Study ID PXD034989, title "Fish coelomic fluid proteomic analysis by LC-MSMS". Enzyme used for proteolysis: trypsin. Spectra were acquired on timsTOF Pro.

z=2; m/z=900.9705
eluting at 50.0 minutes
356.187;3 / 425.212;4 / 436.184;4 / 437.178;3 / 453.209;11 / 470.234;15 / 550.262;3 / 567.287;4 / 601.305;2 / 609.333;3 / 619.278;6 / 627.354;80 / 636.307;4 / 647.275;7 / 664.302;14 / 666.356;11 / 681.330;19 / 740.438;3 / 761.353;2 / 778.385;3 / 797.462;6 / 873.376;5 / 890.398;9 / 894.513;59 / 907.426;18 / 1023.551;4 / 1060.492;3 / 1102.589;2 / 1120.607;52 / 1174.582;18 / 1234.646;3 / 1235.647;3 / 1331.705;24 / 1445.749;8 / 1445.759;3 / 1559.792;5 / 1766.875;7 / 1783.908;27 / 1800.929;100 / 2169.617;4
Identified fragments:
ion	m/z
b5-NH3	453.21
b5	470.23
b6-NH3	550.26
b6	567.29
y5	627.35
b7-NH3	664.30
y12++	666.36
b7	681.33
y6	740.44
b8-NH3	761.35
b8	778.39
y7	797.46
b9-NH3	890.40
y8	894.51
b9	907.43
y9	1023.55
y10-H2O	1102.59
y10	1120.61
b12	1174.58
y11	1234.65
y11 iso1	1235.65
y12	1331.71
y13	1445.75
y14	1559.79
p	1800.93
Ranking:
1) AGINNPNPEPGIPQNLR [0.99]
PTMs: none
Elemental formula: C77H125N25O25
Error: -0.8 ppm
Cleavages seen: 10 of 16
Order not fixed by the main ion series: A1-I3, P13-R17